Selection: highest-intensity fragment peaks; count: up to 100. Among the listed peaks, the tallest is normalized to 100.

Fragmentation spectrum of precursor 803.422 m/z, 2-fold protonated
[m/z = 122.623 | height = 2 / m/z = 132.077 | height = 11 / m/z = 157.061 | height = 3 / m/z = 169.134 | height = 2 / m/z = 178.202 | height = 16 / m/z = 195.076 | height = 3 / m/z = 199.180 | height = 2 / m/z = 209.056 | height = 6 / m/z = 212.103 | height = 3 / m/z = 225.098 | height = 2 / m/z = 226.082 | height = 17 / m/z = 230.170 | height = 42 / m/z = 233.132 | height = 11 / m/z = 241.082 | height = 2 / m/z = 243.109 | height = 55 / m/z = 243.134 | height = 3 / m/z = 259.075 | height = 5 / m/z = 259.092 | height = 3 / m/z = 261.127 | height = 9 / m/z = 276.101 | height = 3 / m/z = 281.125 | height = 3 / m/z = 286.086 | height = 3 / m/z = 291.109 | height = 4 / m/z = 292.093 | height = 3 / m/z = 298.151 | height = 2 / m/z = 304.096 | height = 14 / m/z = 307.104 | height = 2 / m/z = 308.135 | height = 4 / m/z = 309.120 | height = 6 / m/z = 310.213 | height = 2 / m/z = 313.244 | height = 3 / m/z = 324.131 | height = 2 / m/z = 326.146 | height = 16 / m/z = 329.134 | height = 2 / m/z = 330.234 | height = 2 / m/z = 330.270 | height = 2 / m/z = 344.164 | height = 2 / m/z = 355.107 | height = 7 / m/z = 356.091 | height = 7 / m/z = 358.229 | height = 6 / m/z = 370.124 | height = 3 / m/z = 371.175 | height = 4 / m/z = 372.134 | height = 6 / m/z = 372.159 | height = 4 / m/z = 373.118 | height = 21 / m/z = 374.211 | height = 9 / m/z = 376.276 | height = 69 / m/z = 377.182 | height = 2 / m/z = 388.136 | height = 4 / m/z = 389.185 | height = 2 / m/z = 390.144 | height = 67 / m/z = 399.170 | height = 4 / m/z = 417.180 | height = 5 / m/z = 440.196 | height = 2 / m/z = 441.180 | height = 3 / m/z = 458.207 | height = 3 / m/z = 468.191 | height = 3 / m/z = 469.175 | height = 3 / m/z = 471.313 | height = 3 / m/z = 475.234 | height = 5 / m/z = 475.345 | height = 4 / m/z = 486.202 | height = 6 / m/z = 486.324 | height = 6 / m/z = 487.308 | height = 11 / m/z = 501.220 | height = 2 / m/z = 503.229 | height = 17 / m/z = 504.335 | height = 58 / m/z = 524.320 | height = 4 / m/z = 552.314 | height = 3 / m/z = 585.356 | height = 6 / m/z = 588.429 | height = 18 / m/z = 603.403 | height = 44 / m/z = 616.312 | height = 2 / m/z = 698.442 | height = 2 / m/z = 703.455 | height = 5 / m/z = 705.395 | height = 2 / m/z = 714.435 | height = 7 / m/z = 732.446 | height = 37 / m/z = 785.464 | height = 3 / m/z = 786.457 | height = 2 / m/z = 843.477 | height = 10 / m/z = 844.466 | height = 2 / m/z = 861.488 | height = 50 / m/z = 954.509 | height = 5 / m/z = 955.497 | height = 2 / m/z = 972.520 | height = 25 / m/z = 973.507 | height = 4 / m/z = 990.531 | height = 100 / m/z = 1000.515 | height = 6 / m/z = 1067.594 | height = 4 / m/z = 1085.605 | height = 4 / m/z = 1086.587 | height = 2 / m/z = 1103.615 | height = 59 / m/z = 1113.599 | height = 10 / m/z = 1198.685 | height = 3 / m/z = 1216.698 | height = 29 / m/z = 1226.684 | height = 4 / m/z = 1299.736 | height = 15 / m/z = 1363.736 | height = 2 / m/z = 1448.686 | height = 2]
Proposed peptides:
- NQM[Oxidation]LIEEEVQK[TMT6plex] [99%]
Formula: C65[13C]4H117N16[15N]O24S
Monoisotopic mass: 1604.8283 Da
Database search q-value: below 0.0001
Source protein: Ubiquitin carboxyl-terminal hydrolase isozyme L5 (Uchl5, Q9WUP7)
Observed mass: 1604.829 Da
Residues the ladder does not order: N1-Q2
Labelled peaks: b2-H2O at 225.10 | b2-NH3 at 226.08 | intact tag at 230.17 | int(M[Oxidation]L-CO) at 233.13 | int(EE-H2O) at 241.08 | b2 at 243.11 | int(IE) at 243.13 | int(EE) at 259.09 | int(M[Oxidation]L) at 261.13 | int(QM[Oxidation]) at 276.10 | b3-CH4SO at 326.15 | int(EEE-H2O) at 370.12 | b3-H2O at 372.13 | b3-NH3 at 373.12 | int(M[Oxidation]LI) at 374.21 | y1 at 376.28 | int(EEE) at 388.14 | int(QM[Oxidation]L) at 389.19 | b3 at 390.14 | a4 at 475.23 | b4-NH3 at 486.20 | y2-H2O at 486.32 | y2-NH3 at 487.31 | int(IEEE) at 501.22 | b4 at 503.23 | y2 at 504.34 | y7 2+ at 552.31 | y3 at 603.40 | b5 at 616.31 | y4-H2O at 714.44 | y4 at 732.45 | y5-H2O at 843.48 | y5-NH3 at 844.47 | y5 at 861.49 | y6-H2O at 972.52 | y6-NH3 at 973.51 | y6 at 990.53 | y7-H2O at 1085.61 | y7-NH3 at 1086.59 | y7 at 1103.62 | y8-H2O at 1198.69 | y8 at 1216.70 | y9-CH4SO at 1299.74 | y9 at 1363.74

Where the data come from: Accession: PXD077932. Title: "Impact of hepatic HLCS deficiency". Material from Mus musculus was analysed. Sample conditions: run type: fraction series; material: liver; genotype: Hlcs floxed; time: 24 h fasted; tmt mix: eGFP-injected control and iCre-injected Hlcs liver knockout; fraction: 14. The digesting enzyme was trypsin. Peptides were fragmented with HCD and the spectra were recorded on Orbitrap Fusion Lumos.